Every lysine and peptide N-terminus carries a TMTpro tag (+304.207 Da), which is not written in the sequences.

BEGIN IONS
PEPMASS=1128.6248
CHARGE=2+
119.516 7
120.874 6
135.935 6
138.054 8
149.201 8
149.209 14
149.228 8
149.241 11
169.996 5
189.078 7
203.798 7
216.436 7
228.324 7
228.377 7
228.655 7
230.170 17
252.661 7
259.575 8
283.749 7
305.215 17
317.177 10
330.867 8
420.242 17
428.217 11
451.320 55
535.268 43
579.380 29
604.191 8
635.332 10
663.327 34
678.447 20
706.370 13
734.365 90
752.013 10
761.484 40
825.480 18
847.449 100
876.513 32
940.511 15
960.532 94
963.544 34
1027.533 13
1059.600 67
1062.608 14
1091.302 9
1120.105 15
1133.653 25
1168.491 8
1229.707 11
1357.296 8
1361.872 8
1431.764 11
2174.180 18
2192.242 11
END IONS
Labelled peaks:
305.215,tag ion
420.242,b1
451.320,y1
535.268,b2
579.380,y2
635.332,a4
663.327,b4
678.447,y3
706.370,a5
734.365,b5
761.484,y4-CH4SO
825.480,y4
847.449,b6
876.513,y5-CH4SO
940.511,y5
960.532,b7
963.544,y6-CH4SO
1027.533,y6
1059.600,b8
1062.608,y7-CH4SO
1120.105,prec-NH3++
1133.653,y8-CH4SO
1229.707,b10
1431.764,b12
Proposed peptide: DDGAAILVAVSN(deam)M(ox)VQK, confident
Theoretical neutral mass: 2255.2328 Da
Error: +1.0 ppm
Matched intensity: 76%
Bond coverage: 13 of 15
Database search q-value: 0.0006
Protein: NADH-ubiquinone oxidoreductase 75 kDa subunit, mitochondrial (Ndufs1, Q91VD9)
Order not fixed by the main ion series: G3-A4, A9-V10

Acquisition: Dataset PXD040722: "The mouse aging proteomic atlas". Source organism: Mus musculus. The sample: strain: C57BL/6J; genotype: wild type; mixed in run: ages 6, 15, 24 and 30 months. Proteolytic enzyme: trypsin. The experiment used Orbitrap Fusion Lumos as its mass spectrometer.